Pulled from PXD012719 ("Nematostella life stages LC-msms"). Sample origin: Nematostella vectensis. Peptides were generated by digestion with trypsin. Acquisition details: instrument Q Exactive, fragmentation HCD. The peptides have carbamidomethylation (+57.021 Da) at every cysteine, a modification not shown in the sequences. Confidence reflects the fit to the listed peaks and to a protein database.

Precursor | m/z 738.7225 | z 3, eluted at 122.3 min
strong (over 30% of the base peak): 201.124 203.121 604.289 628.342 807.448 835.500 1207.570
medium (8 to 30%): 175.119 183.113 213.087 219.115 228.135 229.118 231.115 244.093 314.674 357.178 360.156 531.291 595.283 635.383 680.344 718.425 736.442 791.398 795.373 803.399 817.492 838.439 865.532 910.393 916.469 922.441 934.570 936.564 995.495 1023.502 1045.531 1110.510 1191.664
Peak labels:
183.113 b2-H2O
201.124 b2
357.178 internal-VQE
635.383 b6
718.425 b7-H2O
736.442 b7
817.492 b8-H2O
835.500 b8
910.393 y7
934.570 b9
1023.502 y8
1191.664 b11
First choice: VTLAHLTVVQELCDM(ox)DLLK (very likely, 90%)
Mass error: +0.9 ppm
Bonds covered: 7 of 18
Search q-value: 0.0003
Protein: Vitellogenin (NEMVEDRAFT_v1g205229, A7S177)
Protein positions: 487-505
Taxon: Nematostella vectensis
Precursor neutral mass: 2213.146 Da